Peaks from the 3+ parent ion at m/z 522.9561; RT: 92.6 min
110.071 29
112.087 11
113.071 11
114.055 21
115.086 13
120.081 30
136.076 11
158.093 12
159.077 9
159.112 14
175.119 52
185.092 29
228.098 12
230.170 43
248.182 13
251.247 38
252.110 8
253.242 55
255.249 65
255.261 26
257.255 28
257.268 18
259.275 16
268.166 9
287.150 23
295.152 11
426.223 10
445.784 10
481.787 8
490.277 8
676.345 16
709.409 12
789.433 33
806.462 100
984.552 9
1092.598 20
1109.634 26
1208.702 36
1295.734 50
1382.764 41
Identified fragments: y7 (806.462), y1 (175.119), y11 (1295.734), y12 (1382.764), y10 (1208.702), y7-NH3 (789.433), immonium F (120.081), b2 (185.092), immonium H (110.071), y9 (1109.634), b1 (114.055), y9-NH3 (1092.598), y6 (709.409), y1-NH3 (158.093), immonium R-NH3 (112.087), y2-NH3 (295.152), y3 (426.223), int. AS (159.077), int. PGL (268.166), int. NH (252.110), y8++ (481.787), int. SVFR (490.277)
Sequences that fit:
  (+42.01)-AASSVFRPGLLNHR, probability 99%
Mods: acetylation on the N-terminus
Formula: C69H111N23O19
Cleavages seen: 10 of 13
Protein match: Peroxisomal trans-2-enoyl-CoA reductase (A0A3Q2E876)
Residues: 2-15
Organism: Cyprinodon variegatus
Order not shown by the fragments: G9-L11, N12-H13

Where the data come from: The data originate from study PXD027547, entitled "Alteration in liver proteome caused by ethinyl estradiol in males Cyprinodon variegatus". The analysed material came from Cyprinodon variegatus. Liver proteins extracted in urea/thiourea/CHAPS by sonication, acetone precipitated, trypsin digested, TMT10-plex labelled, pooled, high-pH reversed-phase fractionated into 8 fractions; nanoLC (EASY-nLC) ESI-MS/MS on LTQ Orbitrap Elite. The sample was digested using trypsin. The peptides were measured on LTQ Orbitrap Elite.